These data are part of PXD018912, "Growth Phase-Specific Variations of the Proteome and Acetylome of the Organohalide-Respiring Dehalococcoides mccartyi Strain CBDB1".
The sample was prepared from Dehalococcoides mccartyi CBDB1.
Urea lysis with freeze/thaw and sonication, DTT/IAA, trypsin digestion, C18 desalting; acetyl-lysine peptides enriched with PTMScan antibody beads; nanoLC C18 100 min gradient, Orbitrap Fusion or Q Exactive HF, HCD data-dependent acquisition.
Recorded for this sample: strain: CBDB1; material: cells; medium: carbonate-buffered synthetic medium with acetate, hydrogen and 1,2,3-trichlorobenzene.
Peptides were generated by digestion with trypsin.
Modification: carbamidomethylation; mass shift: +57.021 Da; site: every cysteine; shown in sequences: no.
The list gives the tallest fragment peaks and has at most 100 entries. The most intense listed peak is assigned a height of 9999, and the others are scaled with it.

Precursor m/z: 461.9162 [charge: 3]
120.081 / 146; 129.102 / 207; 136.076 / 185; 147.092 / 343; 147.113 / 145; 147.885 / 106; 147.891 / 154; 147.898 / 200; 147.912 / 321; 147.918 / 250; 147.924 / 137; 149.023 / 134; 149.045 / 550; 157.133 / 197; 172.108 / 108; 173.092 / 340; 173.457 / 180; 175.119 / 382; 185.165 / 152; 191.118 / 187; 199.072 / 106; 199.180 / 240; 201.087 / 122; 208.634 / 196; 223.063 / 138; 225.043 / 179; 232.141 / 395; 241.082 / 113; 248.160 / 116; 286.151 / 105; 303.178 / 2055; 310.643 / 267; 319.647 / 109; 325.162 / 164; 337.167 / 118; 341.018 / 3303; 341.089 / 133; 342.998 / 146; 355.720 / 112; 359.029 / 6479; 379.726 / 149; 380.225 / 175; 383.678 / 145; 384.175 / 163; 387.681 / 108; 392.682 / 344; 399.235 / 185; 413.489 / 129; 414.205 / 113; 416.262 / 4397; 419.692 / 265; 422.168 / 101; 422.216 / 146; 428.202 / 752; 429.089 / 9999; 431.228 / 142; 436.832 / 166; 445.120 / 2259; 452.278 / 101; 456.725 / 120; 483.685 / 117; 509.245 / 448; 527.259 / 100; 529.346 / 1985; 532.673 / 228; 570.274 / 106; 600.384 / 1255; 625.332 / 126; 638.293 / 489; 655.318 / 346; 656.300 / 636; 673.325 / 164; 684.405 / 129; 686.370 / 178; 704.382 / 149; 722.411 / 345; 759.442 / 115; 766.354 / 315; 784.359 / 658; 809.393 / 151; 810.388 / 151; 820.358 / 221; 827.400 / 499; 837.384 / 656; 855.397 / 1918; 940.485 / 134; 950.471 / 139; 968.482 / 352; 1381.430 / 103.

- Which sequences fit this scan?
  EGRPSEQAILAGR, high

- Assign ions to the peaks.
  y_1 at 175.119 | y_4(2+) at 208.634 | y_2 at 232.141 | y_3-NH3 at 286.151 | y_3 at 303.178 | b_6-H2O(2+) at 319.647 | b_3-H2O at 325.162 | b_7-H2O(2+) at 383.678 | b_7(2+) at 392.682 | y_4-NH3 at 399.235 | y_4 at 416.262 | b_8-NH3(2+) at 419.692 | b_4-H2O at 422.216 | b_8(2+) at 428.202 | b_5-H2O at 509.245 | b_5 at 527.259 | y_5 at 529.346 | y_6 at 600.384 | b_6-H2O at 638.293 | b_6 at 656.300 | b_7-H2O at 766.354 | b_7 at 784.359 | a_8 at 827.400 | b_8-H2O at 837.384 | b_8 at 855.397 | a_9 at 940.485 | b_9-H2O at 950.471 | b_9 at 968.482

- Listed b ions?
  b5, b6, b7, b8 and b9.